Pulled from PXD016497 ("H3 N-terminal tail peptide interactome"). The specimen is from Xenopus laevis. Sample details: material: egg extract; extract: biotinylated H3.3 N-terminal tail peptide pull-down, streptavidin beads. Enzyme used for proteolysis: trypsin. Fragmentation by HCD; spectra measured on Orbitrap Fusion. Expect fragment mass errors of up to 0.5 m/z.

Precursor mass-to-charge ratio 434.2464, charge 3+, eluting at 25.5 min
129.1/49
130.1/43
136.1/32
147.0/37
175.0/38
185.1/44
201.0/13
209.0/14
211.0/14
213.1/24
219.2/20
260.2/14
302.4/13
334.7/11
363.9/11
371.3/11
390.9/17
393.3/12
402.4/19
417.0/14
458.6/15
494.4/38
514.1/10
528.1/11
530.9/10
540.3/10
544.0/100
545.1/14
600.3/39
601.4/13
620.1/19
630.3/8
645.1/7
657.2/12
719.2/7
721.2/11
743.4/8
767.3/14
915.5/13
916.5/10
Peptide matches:
#1 VSAQGDLVRDLK: high
Chemical formula: C55H97N17O19
Theoretical neutral mass: 1299.7147 Da
Error: +2.1 ppm
Share of listed intensity explained: 20%
Bonds covered: 5 of 11
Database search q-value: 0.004
From protein: Bifunctional glutamate/proline--tRNA ligase (eprs1.L, A0A8J1KP01)
Location: 875-886
Taxon: Xenopus laevis
Residues whose order the peaks leave open: V1-Q4, G5-D6, V8-D10
Labelled peaks:
129.1/49 (y1-H2O)
130.1/43 (none)
136.1/32 (none)
147.0/37 (y1)
175.0/38 (none)
185.1/44 (none)
201.0/13 (none)
209.0/14 (none)
211.0/14 (none)
213.1/24 (none)
219.2/20 (none)
260.2/14 (y2)
302.4/13 (none)
334.7/11 (none)
363.9/11 (none)
371.3/11 (none)
390.9/17 (none)
393.3/12 (none)
402.4/19 (none)
417.0/14 (none)
458.6/15 (y8 2+)
494.4/38 (none)
514.1/10 (none)
528.1/11 (none)
530.9/10 (none)
540.3/10 (b6-H2O)
544.0/100 (none)
545.1/14 (none)
600.3/39 (none)
601.4/13 (none)
620.1/19 (none)
630.3/8 (y5)
645.1/7 (none)
657.2/12 (none)
719.2/7 (none)
721.2/11 (none)
743.4/8 (y6)
767.3/14 (none)
915.5/13 (y8)
916.5/10 (y8 M+1)